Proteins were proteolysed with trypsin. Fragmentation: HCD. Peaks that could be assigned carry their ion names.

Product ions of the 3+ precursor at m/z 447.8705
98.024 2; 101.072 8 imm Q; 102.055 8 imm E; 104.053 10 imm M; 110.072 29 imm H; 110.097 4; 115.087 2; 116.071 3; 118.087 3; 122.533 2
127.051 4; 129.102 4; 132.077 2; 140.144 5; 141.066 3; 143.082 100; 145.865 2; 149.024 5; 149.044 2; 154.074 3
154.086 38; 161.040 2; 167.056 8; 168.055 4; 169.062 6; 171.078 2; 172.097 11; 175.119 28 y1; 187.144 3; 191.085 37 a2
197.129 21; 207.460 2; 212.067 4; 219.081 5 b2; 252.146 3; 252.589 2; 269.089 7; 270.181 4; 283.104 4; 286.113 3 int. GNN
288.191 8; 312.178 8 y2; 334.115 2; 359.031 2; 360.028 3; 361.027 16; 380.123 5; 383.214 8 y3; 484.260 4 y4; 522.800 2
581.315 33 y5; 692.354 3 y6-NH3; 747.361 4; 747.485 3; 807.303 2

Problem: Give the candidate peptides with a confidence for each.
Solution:
  SMEGNNQPTAHR	near certain